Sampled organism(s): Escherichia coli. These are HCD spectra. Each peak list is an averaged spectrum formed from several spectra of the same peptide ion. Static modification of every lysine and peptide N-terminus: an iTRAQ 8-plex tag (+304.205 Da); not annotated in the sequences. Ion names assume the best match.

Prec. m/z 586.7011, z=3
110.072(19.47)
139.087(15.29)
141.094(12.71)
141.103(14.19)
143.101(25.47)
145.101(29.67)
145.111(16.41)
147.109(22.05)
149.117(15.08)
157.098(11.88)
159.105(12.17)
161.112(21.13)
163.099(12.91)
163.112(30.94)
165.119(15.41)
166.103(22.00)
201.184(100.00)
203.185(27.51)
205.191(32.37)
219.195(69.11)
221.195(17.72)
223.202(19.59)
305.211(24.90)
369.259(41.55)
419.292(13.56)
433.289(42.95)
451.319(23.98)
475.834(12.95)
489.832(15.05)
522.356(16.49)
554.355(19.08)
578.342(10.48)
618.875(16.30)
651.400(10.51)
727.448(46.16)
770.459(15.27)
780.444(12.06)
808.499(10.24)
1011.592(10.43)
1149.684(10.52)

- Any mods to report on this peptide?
  No reportable modification.

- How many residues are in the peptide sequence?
  Residue count: 7.

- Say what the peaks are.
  {"451.319": "y(1) +K", "522.356": "y(2) +A", "651.400": "y(3) +E", "780.444": "y(4) +E", "369.259": "b(1) 2+ +K", "433.289": "b(2) 2+ +Q", "489.832": "b(3) 2+ +L", "554.355": "b(4) 2+ +E", "618.875": "b(5) 2+ +E", "305.211": "intact tag"}

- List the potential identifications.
  KQLEEAK
Certainty: very high, 99%

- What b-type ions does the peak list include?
  b1, b2, b3, b4 and b5.

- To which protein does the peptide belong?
  RNA chaperone ProQ (proQ, P45577), residues 101 to 107.